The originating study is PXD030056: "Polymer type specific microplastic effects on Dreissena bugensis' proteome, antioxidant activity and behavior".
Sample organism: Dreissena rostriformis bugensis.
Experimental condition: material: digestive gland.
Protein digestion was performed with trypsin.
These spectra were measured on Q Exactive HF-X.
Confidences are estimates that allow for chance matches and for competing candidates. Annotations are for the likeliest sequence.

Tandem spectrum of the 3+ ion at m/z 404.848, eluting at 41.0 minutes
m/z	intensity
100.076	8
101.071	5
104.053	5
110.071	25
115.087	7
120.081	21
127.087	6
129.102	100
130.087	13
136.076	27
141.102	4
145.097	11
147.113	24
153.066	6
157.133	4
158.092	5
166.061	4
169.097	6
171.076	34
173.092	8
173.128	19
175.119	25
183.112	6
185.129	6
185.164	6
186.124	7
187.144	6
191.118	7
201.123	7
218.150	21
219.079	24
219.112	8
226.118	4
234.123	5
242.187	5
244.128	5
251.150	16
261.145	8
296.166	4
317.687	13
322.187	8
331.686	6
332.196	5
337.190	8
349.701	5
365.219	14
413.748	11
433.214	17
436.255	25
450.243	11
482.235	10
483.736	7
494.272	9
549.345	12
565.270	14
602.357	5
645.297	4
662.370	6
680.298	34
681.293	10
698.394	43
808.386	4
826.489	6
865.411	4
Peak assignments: immonium Q at 101.071; immonium M at 104.053; immonium F at 120.081; y1-NH3 at 158.092; y1 at 175.119; a2 at 219.079; y2 at 322.187; y7++ at 433.214; y3 at 450.243; y8++ at 483.736; y4 at 565.270; y5 at 680.298; y6 at 808.386; y7 at 865.411
First choice: DMTGKDDQFR (almost certain)
PTMs: none | Chemical formula: C49H77N15O19S | Bond coverage: 8 of 9 | Protein match: Coatomer subunit gamma (DPMN_129937, A0A9D4JYQ5) | Residues: 60-69 | Measured neutral mass: 1211.522 Da | Order not shown by the fragments: D1-M2